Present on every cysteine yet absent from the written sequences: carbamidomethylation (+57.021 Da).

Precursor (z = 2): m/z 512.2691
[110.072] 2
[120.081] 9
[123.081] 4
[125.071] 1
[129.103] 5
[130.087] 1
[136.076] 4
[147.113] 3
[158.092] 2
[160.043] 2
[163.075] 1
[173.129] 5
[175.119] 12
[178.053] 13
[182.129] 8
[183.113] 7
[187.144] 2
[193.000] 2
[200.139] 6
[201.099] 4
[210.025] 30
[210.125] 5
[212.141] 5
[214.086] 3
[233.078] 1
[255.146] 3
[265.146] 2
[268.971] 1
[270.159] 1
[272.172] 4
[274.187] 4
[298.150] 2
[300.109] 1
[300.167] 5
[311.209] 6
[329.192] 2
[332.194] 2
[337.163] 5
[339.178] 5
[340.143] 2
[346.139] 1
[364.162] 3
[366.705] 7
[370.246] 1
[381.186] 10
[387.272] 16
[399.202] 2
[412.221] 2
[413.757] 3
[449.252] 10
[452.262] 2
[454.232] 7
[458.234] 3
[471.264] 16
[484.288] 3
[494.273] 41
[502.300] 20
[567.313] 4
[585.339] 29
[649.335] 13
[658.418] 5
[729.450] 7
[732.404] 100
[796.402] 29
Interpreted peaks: {"732.40": "y6-CH4SO", "796.40": "y6", "585.34": "y5-CH4SO", "502.30": "y4", "387.27": "y3", "649.34": "y5", "175.12": "y1", "120.08": "F immonium", "200.14": "a2", "210.13": "b2-H2O", "274.19": "y2", "484.29": "y4-H2O", "158.09": "y1-NH3", "370.25": "y3-NH3"}
Putative peptide: QVFM(ox)DLVR
Reliability: 99%
Next best: -
PTMs: oxidation on M4
Elemental formula: C45H74N12O13S
Calculated monoisotopic mass: 1022.5219 Da
Intensity explained: 49%
Bonds covered: 6 of 7
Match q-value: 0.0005
Species: Chlamydomonas reinhardtii
Measured neutral mass: 1022.524 Da

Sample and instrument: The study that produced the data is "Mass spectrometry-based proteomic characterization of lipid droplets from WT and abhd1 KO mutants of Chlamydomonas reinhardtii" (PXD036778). The sample is from Chlamydomonas reinhardtii. Digestion was done with trypsin. Instrument = Q Exactive HF.